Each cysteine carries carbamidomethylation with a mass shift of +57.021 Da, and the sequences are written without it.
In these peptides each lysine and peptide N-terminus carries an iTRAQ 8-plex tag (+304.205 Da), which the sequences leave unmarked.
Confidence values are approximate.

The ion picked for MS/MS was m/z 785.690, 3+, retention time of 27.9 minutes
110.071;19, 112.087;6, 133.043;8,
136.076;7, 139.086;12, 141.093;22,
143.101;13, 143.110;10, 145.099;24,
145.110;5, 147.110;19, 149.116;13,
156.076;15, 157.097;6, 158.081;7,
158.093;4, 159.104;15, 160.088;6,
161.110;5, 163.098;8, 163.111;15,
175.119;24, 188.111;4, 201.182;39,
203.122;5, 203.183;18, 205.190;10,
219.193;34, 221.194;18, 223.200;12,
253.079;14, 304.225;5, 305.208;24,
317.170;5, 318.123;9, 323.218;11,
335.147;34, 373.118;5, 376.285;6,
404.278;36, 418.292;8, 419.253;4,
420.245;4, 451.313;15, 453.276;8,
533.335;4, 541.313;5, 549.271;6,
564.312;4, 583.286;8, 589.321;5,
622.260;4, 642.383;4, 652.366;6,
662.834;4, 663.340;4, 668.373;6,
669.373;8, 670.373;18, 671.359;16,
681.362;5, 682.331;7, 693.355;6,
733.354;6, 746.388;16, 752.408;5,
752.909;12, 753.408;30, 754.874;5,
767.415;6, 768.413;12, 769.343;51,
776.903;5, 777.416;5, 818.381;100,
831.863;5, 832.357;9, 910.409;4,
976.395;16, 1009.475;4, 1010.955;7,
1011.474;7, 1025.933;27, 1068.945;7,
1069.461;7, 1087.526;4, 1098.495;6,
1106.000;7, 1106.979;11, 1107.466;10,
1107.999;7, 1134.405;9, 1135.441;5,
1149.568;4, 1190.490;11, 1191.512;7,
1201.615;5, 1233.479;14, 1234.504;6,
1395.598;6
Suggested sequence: VCECGVRPCDPVTGECR (almost certain, 99%)
PTMs: only the fixed ones | Calculated mass: 2354.0542 Da | Cleavages seen: 10 of 16 | Protein's organism: Penaeus vannamei | Precursor neutral mass: 2354.048 Da
Ion assignments:
mz,ion
175.119,y1
335.147,y2
622.260,y5
818.381,y7
1190.490,y10
831.863,y14²⁺
976.395,y16²⁺
404.278,b1
564.312,b2
693.355,b3
910.409,b5
1009.475,b6
583.286,b7²⁺
769.343,b10²⁺
1010.955,b15²⁺
158.093,y1-NH3
318.123,y2-NH3
376.285,a1
373.118,internal PCD
112.087,R-NH3 immonium
133.043,C(cam) immonium

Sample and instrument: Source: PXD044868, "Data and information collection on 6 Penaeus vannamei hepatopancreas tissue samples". Origin (species): Penaeus vannamei. Shrimp (Penaeus vannamei) were injected with dsRNA against interferon regulatory factor (PvIRF) or control EGFP dsRNA, then infected with white spot syndrome virus 12 h later. Hepatopancreas was collected 12 h after infection, pooled into three subgroups per group, and profiled by iTRAQ quantitative proteomics. Conditions of this sample: material: hepatopancreas; treatment: white spot syndrome virus infection; time: 12 h post infection. Proteolysis was carried out with trypsin. MS used: Q Exactive HF.